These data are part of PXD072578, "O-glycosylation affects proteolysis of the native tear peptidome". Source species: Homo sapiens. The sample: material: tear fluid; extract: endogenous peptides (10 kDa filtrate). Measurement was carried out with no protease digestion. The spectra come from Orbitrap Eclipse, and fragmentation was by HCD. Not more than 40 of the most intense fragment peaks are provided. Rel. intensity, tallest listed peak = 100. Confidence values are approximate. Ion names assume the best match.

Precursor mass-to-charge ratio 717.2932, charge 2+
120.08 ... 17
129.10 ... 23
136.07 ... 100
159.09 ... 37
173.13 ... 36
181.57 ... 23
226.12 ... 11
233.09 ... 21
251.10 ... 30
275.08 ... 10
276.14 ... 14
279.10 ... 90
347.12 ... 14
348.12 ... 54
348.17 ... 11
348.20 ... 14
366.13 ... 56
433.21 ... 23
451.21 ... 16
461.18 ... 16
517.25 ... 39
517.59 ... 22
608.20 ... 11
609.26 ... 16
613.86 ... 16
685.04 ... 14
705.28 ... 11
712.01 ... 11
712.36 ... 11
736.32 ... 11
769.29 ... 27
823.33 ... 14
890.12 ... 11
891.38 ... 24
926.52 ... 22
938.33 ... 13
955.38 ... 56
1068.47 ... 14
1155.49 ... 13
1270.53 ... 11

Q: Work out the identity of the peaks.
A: imm Y (136.07) | imm W (159.09) | a2 (251.10) | internal C(+57.02)N (275.08) | internal M(+15.99)K (276.14) | b2 (279.10) | b3-H2O (348.12) | b3 (366.13) | internal WC(+57.02)NM(+15.99) (608.20) | y5 (609.26) | y6 (769.29) | y7-CH4SO (891.38) | y7-NH3 (938.33) | y7 (955.38) | y8 (1068.47) | y9 (1155.49) | y10 (1270.53)

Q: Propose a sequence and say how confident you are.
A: YDSIWC(+57.02)NM(+15.99)KSN
Probability correct: 0.99
Runners-up: none found